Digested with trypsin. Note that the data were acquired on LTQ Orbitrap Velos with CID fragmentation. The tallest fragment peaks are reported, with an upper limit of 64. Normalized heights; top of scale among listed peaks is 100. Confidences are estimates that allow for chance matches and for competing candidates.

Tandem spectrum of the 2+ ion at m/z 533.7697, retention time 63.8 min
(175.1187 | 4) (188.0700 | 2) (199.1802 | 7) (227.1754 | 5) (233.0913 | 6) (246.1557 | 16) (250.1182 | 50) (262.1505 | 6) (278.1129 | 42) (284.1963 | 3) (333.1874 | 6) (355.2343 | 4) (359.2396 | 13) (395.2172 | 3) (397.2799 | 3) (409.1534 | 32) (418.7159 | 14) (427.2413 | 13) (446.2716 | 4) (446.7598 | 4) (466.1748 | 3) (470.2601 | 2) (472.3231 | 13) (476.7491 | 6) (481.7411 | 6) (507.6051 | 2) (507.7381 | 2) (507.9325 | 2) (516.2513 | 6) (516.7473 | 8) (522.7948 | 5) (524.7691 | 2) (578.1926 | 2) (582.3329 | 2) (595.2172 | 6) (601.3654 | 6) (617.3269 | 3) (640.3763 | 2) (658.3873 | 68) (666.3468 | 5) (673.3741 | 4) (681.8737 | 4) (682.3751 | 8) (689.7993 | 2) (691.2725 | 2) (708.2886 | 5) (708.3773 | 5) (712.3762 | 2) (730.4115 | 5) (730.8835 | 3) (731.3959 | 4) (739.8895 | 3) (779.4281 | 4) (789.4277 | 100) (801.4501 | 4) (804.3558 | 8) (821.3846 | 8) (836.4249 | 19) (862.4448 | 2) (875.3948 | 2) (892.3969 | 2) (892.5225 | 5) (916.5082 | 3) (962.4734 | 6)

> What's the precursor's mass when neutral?
M = (m/z − 1.00728) × 2 = 1065.525 Da.

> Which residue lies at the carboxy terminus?
R, arginine.

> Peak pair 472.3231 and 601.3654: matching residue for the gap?
That is a gap of 129.0423, so it matches glutamine (Q) with deamidation (residue mass 129.0426).

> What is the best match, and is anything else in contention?
NYMGQ[Deamidated]ILAR - 0.99

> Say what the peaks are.
175.12  y1
199.18  IL-28 internal
227.18  IL internal
246.16  y2
250.12  a2
278.11  b2
359.24  y3
395.22  y7^2
409.15  b3
466.17  b4
472.32  y4
476.75  y8^2
524.77  precursor-18^2
578.19  b5-17
595.22  b5
601.37  y5
658.39  y6
691.27  b6-17
789.43  y7
804.36  b7-17
821.38  b7
875.39  b8-17

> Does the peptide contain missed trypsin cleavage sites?
Zero missed sites.

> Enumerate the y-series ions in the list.
y1, y2, y3, y4, y5, y6, y7 and y8.

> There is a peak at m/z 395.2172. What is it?
m/z 395.2172 = y7^2; the last 7 residues (MGQILAR), charge 2+.

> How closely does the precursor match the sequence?
Error -2.7 ppm vs. calculated m/z 533.7711.